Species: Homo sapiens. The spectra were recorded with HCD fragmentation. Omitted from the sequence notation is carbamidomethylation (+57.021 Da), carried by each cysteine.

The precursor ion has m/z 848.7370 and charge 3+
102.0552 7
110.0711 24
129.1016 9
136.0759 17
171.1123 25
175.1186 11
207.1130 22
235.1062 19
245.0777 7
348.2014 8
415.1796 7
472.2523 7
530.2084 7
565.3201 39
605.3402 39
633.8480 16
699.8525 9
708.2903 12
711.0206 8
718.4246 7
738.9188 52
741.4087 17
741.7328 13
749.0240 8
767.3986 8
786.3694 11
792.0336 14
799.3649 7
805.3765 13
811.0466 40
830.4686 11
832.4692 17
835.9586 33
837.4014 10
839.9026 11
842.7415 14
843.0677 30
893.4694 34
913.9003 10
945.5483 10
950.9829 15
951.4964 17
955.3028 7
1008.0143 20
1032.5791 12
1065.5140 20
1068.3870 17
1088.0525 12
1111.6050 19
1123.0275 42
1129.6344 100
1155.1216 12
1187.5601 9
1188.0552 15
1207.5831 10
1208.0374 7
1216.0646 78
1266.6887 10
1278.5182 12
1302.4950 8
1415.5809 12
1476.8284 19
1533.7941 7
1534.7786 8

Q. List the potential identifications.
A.
- IGEDDNDDGHPLHPSLNIPYGIR - 0.99

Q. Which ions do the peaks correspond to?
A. 175.12 is y1+ +R | 605.34 is y5+ | 718.42 is y6+ +I | 832.47 is y7+ +N | 945.55 is y8+ +L | 1032.58 is y9+ +S | 1129.63 is y10+ +P | 565.32 is y10++ | 1266.69 is y11+ +H | 633.85 is y11++ | 1476.83 is y13+ +PL | 738.92 is y13++ | 835.96 is y15++ +GH | 893.47 is y16++ +D | 950.98 is y17++ +D | 1008.01 is y18++ +N | 1065.51 is y19++ +D | 1123.03 is y20++ +D | 749.02 is y20+++ | 1187.56 is y21++ +E | 792.03 is y21+++ | 1216.06 is y22++ +G | 811.05 is y22+++ | 171.11 is b2+ +IG | 415.18 is b4+ +ED | 530.21 is b5+ +D | 1068.39 is b10+ | 1278.52 is b12+ +PL | 1415.58 is b13+ +H | 708.29 is b13++ | 913.90 is b17++ | 842.74 is prec-H2O+++ | 843.07 is prec-NH3+++ | 245.08 is int(ED) | 348.20 is int(HPL) | 102.06 is imm. E | 110.07 is imm. H | 136.08 is imm. Y | 1188.06 is y21++ iso1